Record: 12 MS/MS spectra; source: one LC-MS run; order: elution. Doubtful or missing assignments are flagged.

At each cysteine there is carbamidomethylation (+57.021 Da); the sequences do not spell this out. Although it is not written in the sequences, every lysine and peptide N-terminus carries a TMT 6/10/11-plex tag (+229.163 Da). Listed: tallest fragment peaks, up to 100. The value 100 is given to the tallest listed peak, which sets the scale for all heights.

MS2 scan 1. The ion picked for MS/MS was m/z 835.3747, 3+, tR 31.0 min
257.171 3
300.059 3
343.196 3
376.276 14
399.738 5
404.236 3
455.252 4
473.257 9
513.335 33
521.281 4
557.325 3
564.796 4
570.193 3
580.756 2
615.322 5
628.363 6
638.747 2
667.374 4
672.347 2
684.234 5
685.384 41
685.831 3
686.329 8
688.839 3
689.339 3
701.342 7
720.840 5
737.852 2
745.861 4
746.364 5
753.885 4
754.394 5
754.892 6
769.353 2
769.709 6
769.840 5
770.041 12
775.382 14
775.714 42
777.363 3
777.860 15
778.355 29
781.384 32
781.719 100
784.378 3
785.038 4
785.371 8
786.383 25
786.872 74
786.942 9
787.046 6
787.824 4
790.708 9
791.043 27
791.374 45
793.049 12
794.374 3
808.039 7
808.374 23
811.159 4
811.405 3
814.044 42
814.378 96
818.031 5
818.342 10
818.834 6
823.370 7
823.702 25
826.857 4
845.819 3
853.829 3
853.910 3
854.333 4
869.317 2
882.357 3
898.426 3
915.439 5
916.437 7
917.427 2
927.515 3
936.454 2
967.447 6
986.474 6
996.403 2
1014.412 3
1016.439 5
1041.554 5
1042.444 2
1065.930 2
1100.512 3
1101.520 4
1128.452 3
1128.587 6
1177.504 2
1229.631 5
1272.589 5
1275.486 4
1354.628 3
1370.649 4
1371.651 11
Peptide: SSS[Phospho]NNTNNM[Oxidation]TSNEIGDHK
Assignment confidence: 90%
Formula: C90[13C]8H161N28[15N]2O42PS
Calculated monoisotopic mass: 2503.1052 Da
Neutral mass: 2503.102 Da
What each peak is:
mz,ion
376.276,y1 +K
513.335,y2 +H
257.171,y2++
628.363,y3 +D
685.384,y4 +G
343.196,y4++
399.738,y5++ +I
927.515,y6 +E
1041.554,y7 +N
521.281,y7++
1128.587,y8 +S
564.796,y8++
1229.631,y9 +T
615.322,y9++
688.839,y10++ +M[Oxidation]
745.861,y11++ +N
967.447,y15++
404.236,b2 +SS
1014.412,b7
1128.452,b8 +N
1275.486,b9 +M[Oxidation]
667.374,y4-H2O
455.252,y6-H2O++
794.374,y12-NH3++
1042.444,y16-NH3++
473.257,b3-H3PO4
701.342,b5-H3PO4
882.357,b6-H2O
916.437,b7-H3PO4
996.403,b7-H2O
1177.504,b9-H3PO4
814.044,parent-CH4SO+++
689.339,y10++ isotope
746.364,y11++ isotope
814.378,parent-CH4SO+++ isotope

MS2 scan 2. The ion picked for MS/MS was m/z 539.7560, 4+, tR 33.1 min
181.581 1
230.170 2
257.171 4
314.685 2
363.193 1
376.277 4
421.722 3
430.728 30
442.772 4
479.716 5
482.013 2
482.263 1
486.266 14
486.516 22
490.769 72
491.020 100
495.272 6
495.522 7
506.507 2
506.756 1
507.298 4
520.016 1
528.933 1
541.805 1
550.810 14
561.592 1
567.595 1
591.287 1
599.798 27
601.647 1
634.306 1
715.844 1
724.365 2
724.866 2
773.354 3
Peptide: NKNS[Phospho]TDYS[Phospho]DHK
Assignment confidence: 95%
Formula: C77[13C]12H143N20[15N]3O34P2
Calculated monoisotopic mass: 2154.9957 Da
Neutral mass: 2154.995 Da
What each peak is:
mz,ion
376.277,y1 +K
257.171,y2++ +H
314.685,y3++ +D
479.716,y5++ +YS[Phospho]
599.798,b6++
430.728,y5-H3PO4++
442.772,b4-H3PO4++
550.810,b6-H3PO4++
591.287,b6-NH3++
715.844,b8-H3PO4++
773.354,b9-H3PO4++
230.170,whole tag

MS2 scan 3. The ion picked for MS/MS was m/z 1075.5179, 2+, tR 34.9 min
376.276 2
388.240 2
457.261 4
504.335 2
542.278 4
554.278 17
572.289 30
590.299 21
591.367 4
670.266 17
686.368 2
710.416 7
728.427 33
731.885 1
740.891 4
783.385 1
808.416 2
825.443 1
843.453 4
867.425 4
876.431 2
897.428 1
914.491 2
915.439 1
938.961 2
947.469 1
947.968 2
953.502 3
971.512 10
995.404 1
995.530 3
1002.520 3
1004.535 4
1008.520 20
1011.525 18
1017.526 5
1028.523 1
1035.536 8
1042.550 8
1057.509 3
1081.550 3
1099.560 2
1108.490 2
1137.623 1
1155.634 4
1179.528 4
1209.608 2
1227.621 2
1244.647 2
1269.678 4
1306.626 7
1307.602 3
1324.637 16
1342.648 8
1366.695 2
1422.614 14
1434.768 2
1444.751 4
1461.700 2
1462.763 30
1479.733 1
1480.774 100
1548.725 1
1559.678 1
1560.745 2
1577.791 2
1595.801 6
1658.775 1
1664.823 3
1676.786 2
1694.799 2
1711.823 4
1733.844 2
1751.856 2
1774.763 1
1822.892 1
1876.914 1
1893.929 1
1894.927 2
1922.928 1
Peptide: ASS[Phospho]DPNNLAGADHSQK
Assignment confidence: 95%
Formula: C80[13C]8H143N24[15N]2O34P
Calculated monoisotopic mass: 2149.0207 Da
Neutral mass: 2149.021 Da
What each peak is:
mz,ion
376.276,y1 +K
504.335,y2 +Q
591.367,y3 +S
728.427,y4 +H
843.453,y5 +D
914.491,y6 +A
971.512,y7 +G
1042.550,y8 +A
1155.634,y9 +L
1269.678,y10 +N
1480.774,y12 +PN
740.891,y12++
1595.801,y13 +D
388.240,b2 +AS
670.266,b4 +S[Phospho]D
995.404,b7 +PNN
1108.490,b8 +L
1179.528,b9 +A
1422.614,b12 +GAD
1559.678,b13 +H
1774.763,b15 +SQ
710.416,y4-H2O
825.443,y5-H2O
953.502,y7-H2O
1137.623,y9-H2O
1366.695,y11-NH3
1462.763,y12-H2O
731.885,y12-H2O++
1577.791,y13-H2O
1664.823,y14-H3PO4
1751.856,y15-H3PO4
876.431,y15-H3PO4++
457.261,b3-H3PO4
572.289,b4-H3PO4
783.385,b6-H3PO4
897.428,b7-H3PO4
1081.550,b9-H3PO4
1209.608,b11-H3PO4
1324.637,b12-H3PO4
1461.700,b13-H3PO4
1548.725,b14-H3PO4
1676.786,b15-H3PO4

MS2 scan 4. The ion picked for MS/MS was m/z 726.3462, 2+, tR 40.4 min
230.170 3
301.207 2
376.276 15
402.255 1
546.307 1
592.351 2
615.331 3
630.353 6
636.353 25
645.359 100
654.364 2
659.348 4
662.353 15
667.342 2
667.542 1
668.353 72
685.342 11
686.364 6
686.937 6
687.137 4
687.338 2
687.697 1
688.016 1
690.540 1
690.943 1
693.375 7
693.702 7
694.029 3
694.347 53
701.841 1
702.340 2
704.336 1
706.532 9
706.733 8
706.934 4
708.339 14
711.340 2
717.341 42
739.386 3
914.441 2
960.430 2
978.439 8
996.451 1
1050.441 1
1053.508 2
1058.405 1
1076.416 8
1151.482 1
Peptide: ATGSS[Phospho]M[Oxidation]TDK
Assignment confidence: 95%
Formula: C50[13C]8H101N12[15N]2O24PS
Calculated monoisotopic mass: 1450.6781 Da
Neutral mass: 1450.678 Da
What each peak is:
mz,ion
376.276,y1 +K
592.351,y3 +TD
739.386,y4 +M[Oxidation]
1050.441,y7 +GSS[Phospho]
1151.482,y8 +T
301.207,b1 +A
402.255,b2 +T
546.307,b4 +GS
1076.416,b8
1053.508,y8-H3PO4
615.331,b5-H3PO4
978.439,b8-H3PO4
1058.405,b8-H2O
694.347,parent-CH4SO++
717.341,parent-H2O++
230.170,whole tag

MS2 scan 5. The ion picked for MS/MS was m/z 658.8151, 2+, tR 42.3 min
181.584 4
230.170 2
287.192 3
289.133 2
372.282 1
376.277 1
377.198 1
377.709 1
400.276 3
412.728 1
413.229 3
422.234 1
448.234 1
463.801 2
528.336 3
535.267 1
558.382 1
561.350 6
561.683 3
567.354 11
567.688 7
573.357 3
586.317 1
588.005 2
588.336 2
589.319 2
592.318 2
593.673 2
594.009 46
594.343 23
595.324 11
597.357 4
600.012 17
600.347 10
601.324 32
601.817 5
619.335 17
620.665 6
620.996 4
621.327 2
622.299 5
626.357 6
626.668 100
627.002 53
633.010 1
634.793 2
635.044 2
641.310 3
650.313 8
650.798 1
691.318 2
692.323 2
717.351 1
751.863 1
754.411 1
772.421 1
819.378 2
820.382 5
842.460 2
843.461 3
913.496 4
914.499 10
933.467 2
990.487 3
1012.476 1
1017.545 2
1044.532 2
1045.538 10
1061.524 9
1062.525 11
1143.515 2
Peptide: GLQS[Phospho]SSAAMR
Assignment confidence: 90%
Formula: C47[13C]4H91N15[15N]O20PS
Calculated monoisotopic mass: 1315.6158 Da
Neutral mass: 1315.616 Da
What each peak is:
mz,ion
377.198,y3 +AMR
448.234,y4 +A
535.267,y5 +S
622.299,y6 +S
287.192,b1 +G
400.276,b2 +L
528.336,b3 +Q
289.133,y2-NH3
691.318,y7-H3PO4
819.378,y8-H3PO4
597.357,b4-H3PO4
842.460,b7-H3PO4
913.496,b8-H3PO4
1044.532,b9-H3PO4
372.282,a2
230.170,whole tag

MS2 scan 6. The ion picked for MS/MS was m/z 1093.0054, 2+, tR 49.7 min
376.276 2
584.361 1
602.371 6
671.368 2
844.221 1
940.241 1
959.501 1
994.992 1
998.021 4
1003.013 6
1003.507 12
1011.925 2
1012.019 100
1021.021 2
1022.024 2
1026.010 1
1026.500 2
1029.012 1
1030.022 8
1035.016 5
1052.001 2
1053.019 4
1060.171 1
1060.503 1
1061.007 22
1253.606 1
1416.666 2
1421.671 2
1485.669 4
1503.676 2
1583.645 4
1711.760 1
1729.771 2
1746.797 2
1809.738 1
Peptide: S[Phospho]RESYFM[Oxidation]NNEPEK
Assignment confidence: 90%
Formula: C85[13C]8H144N21[15N]2O33PS
Calculated monoisotopic mass: 2183.9964 Da
Neutral mass: 2183.996 Da
What each peak is:
mz,ion
376.276,y1 +K
602.371,y3 +PE
959.501,y6 +NNE
1253.606,y8 +FM[Oxidation]
1416.666,y9 +Y
1583.645,b10
1809.738,b12 +PE
584.361,y3-H2O
671.368,b4-H3PO4
1485.669,b10-H3PO4
1711.760,b12-H3PO4
1061.007,parent-CH4SO++

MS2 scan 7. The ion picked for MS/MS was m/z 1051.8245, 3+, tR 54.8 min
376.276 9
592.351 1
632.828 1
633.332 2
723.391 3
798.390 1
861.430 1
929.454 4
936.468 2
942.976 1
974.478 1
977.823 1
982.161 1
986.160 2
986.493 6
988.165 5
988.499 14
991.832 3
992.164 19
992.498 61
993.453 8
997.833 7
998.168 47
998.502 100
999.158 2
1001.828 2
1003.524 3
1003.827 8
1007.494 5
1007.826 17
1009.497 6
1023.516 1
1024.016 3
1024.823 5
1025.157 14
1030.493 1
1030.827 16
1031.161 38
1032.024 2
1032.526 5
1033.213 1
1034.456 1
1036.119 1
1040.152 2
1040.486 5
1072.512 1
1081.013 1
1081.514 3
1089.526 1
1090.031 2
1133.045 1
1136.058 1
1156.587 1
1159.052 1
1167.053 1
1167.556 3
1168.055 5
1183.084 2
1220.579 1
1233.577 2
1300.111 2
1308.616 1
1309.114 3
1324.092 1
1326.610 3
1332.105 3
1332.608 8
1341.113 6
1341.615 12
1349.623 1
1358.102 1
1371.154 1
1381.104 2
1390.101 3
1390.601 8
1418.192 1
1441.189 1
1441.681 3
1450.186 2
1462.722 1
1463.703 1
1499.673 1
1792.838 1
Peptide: STM[Oxidation]QGQDNIQINSERATGSS[Phospho]MTDK
Assignment confidence: 45%
Close rivals: STM[Oxidation]QGQDNIQINSERATGS[Phospho]SMTDK (prob. 40%)
The doubt is over which residue is modified.
Neutral mass: 3152.452 Da
What each peak is for the first candidate:
mz,ion
376.276,y1 +K
592.351,y3 +TD
723.391,y4 +M
1081.013,y17++
993.453,b7
1220.579,b9 +NI
974.478,b15++
936.468,y7-H3PO4
632.828,y10-H3PO4++
1032.024,y17-H3PO4++
929.454,b7-CH4SO
1156.587,b9-CH4SO
1167.053,b20-H3PO4++
1030.493,parent-CH4SO+++
1081.514,y17++ isotope
1167.556,b20-H3PO4++ isotope
1168.055,b20-H3PO4++ 2nd isotope

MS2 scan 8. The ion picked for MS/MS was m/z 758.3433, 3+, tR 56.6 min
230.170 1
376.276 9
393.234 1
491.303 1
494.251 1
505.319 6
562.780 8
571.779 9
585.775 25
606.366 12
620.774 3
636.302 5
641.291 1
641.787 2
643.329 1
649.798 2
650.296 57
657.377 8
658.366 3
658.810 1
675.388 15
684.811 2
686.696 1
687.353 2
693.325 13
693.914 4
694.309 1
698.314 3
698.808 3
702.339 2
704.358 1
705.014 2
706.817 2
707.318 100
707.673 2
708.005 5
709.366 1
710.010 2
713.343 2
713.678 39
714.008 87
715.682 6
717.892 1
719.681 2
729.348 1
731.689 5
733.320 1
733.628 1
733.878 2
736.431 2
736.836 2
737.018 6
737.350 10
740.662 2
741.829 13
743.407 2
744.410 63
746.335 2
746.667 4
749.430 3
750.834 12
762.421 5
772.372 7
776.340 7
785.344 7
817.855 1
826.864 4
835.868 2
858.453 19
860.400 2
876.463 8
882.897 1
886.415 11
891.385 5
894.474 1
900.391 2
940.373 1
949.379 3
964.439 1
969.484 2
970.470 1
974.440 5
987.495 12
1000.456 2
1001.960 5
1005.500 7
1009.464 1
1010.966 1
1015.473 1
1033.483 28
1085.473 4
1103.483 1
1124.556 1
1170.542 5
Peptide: YSYENFHENSS[Phospho]TEK
Assignment confidence: 85%
Close rivals: YSYENFHENS[Phospho]STEK (prob. 10%)
The doubt is over which residue is modified.
Formula: C91[13C]8H144N21[15N]2O36P
Calculated monoisotopic mass: 2272.0091 Da
Neutral mass: 2272.008 Da
What each peak is for the first candidate:
mz,ion
376.276,y1 +K
505.319,y2 +E
606.366,y3 +T
860.400,y5 +SS[Phospho]
974.440,y6 +N
1103.483,y7 +E
620.774,y8++ +H
694.309,y9++ +F
393.234,b1 +Y
643.329,b3 +SY
772.372,b4 +E
886.415,b5 +N
1033.483,b6 +F
1170.542,b7 +H
585.775,b7++
650.296,b8++ +E
707.318,b9++ +N
750.834,b10++ +S
949.379,b13++ +S[Phospho]TE
675.388,y4-H3PO4
762.421,y5-H3PO4
876.463,y6-H3PO4
1005.500,y7-H3PO4
1085.473,y7-H2O
702.339,y10-H3PO4++
1015.473,b6-H2O
641.291,b8-H2O++
641.787,b8-NH3++
698.314,b9-H2O++
698.808,b9-NH3++
741.829,b10-H2O++
785.344,b11-H3PO4++
835.868,b12-H3PO4++
900.391,b13-H3PO4++
940.373,b13-H2O++
230.170,whole tag

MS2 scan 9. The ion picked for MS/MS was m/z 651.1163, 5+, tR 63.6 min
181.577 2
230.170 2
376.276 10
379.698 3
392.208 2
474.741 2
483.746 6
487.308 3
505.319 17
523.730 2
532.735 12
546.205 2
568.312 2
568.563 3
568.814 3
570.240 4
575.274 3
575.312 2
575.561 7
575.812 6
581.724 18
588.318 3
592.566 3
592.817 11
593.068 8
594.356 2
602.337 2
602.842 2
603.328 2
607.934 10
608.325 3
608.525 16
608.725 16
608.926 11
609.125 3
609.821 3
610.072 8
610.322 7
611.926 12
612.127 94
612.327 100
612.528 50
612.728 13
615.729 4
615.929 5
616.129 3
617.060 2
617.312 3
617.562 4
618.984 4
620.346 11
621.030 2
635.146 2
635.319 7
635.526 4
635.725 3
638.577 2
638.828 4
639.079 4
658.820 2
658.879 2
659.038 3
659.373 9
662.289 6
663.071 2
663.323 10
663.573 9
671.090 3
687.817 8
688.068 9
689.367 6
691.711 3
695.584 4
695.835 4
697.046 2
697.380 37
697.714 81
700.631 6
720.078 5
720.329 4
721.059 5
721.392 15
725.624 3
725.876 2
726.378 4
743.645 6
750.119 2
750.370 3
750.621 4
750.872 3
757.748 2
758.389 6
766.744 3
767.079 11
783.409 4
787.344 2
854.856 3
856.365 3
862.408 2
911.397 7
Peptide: TQELKEEGKEDDAHS[Phospho]S[Phospho]DEK
Assignment confidence: 99%
Formula: C119[13C]16H221N29[15N]4O54P2
Calculated monoisotopic mass: 3250.5455 Da
Neutral mass: 3250.545 Da
What each peak is:
mz,ion
376.276,y1 +K
505.319,y2 +E
620.346,y3 +D
787.344,y4 +S[Phospho]
546.205,y6++ +HS[Phospho]
581.724,y7++ +A
588.318,b3 +TQE
594.356,b6++ +LKE
658.879,b7++ +E
659.038,b11+++
697.380,b12+++ +D
721.059,b13+++ +A
766.744,b14+++ +H
487.308,y2-H2O
602.337,y3-H2O
689.367,y4-H3PO4
856.365,y5-H3PO4
532.735,y7-H3PO4++
230.170,whole tag
697.714,b12+++ isotope

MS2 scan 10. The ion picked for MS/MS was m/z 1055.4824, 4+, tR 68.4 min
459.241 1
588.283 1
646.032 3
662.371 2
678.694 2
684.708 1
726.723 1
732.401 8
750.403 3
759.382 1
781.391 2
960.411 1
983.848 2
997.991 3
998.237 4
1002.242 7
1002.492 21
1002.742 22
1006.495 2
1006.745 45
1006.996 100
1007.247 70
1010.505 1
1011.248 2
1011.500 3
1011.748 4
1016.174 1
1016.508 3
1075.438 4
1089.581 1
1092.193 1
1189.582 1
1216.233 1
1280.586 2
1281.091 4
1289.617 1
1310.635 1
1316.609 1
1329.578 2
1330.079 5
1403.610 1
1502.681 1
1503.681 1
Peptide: NDEENEDSQLVTNEGS[Phospho]DKDAS[Phospho]TKDENMK
Assignment confidence: 55%
Close rivals: NDEENEDSQLVT[Phospho]NEGSDKDAS[Phospho]TKDENMK (prob. 25%)
The doubt is over which residue is modified.
Neutral mass: 4217.900 Da
What each peak is for the first candidate:
mz,ion
750.403,y4
662.371,y7++ +TKD
781.391,y9++ +AS[Phospho]
678.694,y11+++ +KD
459.241,b2 +ND
588.283,b3 +E
960.411,b6 +ENE
1075.438,b7 +D
1403.610,b10 +SQL
1502.681,b11 +V
1329.578,b19++
1280.586,b19-H3PO4++
1281.091,b19-H3PO4++ isotope
1330.079,b19++ isotope
1503.681,b11 isotope

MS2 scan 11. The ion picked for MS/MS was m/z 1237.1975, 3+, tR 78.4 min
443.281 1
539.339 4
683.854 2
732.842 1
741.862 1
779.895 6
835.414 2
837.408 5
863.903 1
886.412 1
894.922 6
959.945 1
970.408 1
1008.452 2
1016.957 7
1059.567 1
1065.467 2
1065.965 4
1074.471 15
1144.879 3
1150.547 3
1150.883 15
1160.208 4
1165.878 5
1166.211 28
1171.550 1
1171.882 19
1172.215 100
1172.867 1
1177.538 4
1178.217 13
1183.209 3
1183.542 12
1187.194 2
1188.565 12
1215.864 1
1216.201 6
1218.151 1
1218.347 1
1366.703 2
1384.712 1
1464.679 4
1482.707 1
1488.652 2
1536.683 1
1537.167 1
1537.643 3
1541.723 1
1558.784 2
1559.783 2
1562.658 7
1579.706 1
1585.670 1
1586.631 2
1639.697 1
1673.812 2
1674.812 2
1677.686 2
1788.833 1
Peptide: NVPLYNERNNDDDEDDGIS[Phospho]S[Phospho]TM[Oxidation]RDYK
Assignment confidence: 50%
Close rivals: NVPLYNERNNDDDEDDGISS[Phospho]T[Phospho]M[Oxidation]RDYK (prob. 20%); NVPLYNERNNDDDEDDGIS[Phospho]ST[Phospho]M[Oxidation]RDYK (prob. 20%)
The doubt is over which residue is modified.
Neutral mass: 3708.571 Da
What each peak is for the first candidate:
mz,ion
539.339,y2 +YK
1562.658,y10
1677.686,y11 +D
443.281,b2 +NV
1059.567,b7
1558.784,b11
779.895,b11++
1673.812,b12 +D
837.408,b12++
1788.833,b13 +D
894.922,b13++
1016.957,b15++ +ED
1074.471,b16++ +D
1464.679,y10-H3PO4
732.842,y10-H3PO4++
1579.706,y11-H3PO4
886.412,b13-NH3++
1008.452,b15-NH3++
1065.467,b16-H2O++
1065.965,b16-NH3++
1215.864,parent-CH4SO+++
1559.783,b11 isotope
1674.812,b12 isotope

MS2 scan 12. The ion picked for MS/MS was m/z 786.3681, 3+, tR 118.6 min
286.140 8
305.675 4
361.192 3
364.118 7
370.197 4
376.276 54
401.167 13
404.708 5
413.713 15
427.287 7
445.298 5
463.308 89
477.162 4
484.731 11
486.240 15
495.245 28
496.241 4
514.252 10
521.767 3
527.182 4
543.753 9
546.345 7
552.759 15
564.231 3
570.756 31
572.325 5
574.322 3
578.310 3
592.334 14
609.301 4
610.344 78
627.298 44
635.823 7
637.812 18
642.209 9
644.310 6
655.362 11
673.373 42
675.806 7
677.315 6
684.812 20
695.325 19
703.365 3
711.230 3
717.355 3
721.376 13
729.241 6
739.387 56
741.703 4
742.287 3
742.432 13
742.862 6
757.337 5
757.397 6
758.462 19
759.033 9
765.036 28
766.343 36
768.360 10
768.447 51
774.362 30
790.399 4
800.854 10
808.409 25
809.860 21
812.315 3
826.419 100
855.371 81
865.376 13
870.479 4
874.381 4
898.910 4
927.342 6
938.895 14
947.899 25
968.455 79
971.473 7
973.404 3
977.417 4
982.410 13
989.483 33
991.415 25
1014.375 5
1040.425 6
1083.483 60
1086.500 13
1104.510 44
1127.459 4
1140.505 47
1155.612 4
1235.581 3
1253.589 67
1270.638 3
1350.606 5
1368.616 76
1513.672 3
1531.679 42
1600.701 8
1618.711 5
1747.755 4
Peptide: T[Phospho]DSEILDGLDYSEM[Oxidation]SK
Assignment confidence: 90%
Close rivals: TDS[Phospho]EILDGLDYSEM[Oxidation]SK (prob. 5%)
The doubt is over which residue is modified.
Formula: C91[13C]8H160N19[15N]2O40PS
Calculated monoisotopic mass: 2356.0799 Da
Neutral mass: 2356.082 Da
What each peak is for the first candidate:
mz,ion
376.276,y1 +K
463.308,y2 +S
610.344,y3 +M[Oxidation]
305.675,y3++
739.387,y4 +E
370.197,y4++
826.419,y5 +S
413.713,y5++
989.483,y6 +Y
495.245,y6++
1104.510,y7 +D
552.759,y7++
609.301,y8++ +L
637.812,y9++ +G
695.325,y10++ +D
808.409,y12++ +IL
742.287,b4
855.371,b5 +I
968.455,b6 +L
1083.483,b7 +D
1140.505,b8 +G
1253.589,b9 +L
1368.616,b10 +D
1531.679,b11 +Y
1618.711,b12 +S
1747.755,b13 +E
445.298,y2-H2O
546.345,y3-CH4SO
592.334,y3-H2O
721.376,y4-H2O
361.192,y4-H2O++
404.708,y5-H2O++
971.473,y6-H2O
486.240,y6-H2O++
1086.500,y7-H2O
543.753,y7-H2O++
742.862,y11-H2O++
644.310,b4-H3PO4
757.397,b5-H3PO4
870.479,b6-H3PO4
1155.612,b9-H3PO4
1235.581,b9-H2O
1270.638,b10-H3PO4
1350.606,b10-H2O
1513.672,b11-H2O
1600.701,b12-H2O
765.036,parent-CH4SO+++
286.140,internal LDG
364.118,internal SEM[Oxidation]
401.167,internal DGLD
527.182,internal YSEM[Oxidation]

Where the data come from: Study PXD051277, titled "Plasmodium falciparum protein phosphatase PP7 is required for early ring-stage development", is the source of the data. Species of origin: Plasmodium falciparum 3D7. The study examines the role of the calcium-dependent phosphatase PP7 in asexual blood-stage Plasmodium falciparum using a rapamycin-inducible DiCre gene disruption line. Schizonts from vehicle (DMSO) and rapamycin-treated PP7-HA:loxP parasites (five replicates each) were pooled into one TMT10plex set for phosphoproteomics, so each run mixes both conditions. Saponin-lysed schizont pellets, urea lysis, LysC/trypsin digestion, TMT10plex labelling and pooling, SMOAC (TiO2 then Fe-NTA) phosphopeptide enrichment, basic reversed-phase fractionation; Orbitrap Eclipse with HCD MS2 or SPS-MS3 acquisition. The sample: strain: 3D7 DiCre PP7-HA:loxP; material: schizonts (saponin-lysed parasite pellet); medium: RPMI 1640 with Albumax II in human erythrocytes; extract: SMOAC phosphopeptide enrichment, basic reversed-phase fractionation; tmt channels: vehicle (DMSO) vs rapamycin-induced PP7 disruption, 5 each; fraction: fraction 4. Cleavage enzyme: trypsin. Fragmentation was carried out by CID, with Orbitrap Eclipse as the instrument.